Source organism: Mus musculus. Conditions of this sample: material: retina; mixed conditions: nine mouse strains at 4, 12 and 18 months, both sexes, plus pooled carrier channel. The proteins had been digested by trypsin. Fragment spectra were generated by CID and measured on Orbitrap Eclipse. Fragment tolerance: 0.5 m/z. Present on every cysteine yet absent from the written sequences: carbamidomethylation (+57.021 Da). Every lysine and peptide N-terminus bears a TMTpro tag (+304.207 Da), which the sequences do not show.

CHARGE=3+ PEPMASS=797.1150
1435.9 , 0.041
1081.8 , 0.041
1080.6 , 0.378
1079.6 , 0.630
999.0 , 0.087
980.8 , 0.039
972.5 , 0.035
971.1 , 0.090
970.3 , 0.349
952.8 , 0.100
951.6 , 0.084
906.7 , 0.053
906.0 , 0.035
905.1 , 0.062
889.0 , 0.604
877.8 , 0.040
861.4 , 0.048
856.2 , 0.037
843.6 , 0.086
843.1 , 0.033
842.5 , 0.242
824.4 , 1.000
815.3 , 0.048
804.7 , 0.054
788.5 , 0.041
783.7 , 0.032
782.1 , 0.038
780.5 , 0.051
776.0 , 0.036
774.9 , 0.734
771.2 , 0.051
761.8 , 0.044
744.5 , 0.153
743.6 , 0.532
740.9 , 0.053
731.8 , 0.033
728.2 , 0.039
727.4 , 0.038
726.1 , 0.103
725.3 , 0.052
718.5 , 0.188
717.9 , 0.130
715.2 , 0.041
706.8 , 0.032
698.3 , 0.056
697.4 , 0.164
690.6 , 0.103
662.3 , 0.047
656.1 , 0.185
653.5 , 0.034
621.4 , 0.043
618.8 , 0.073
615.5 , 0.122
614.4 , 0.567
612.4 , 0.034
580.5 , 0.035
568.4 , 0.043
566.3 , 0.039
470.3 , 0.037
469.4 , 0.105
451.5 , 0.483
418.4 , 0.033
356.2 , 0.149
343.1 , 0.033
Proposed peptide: ISLWFQPEELVEYK, 99%
Mods: only the fixed ones; Precursor mass error: +0.2 ppm; Explained intensity: 70%; Bond coverage: 10 of 13; Source protein: Nucleoside diphosphate kinase A (Nme1, P15532); Residues: 130-143; Neutral mass: 2388.323 Da; Order not fixed by the main ion series: S2-W4, P7-E8
Explained peaks: 824.4 is b11++, 774.9 is b10++, 1079.6 is b6, 889.0 is b12++, 614.4 is y2, 743.6 is y3, 451.5 is y1, 1080.6 is b6 isotope, 970.3 is b13++, 842.5 is y4, 656.1 is y8++, 744.5 is y3 isotope, 717.9 is b9++, 615.5 is y2 isotope, 951.6 is b5, 804.7 is b4, 653.5 is b8++, 418.4 is b1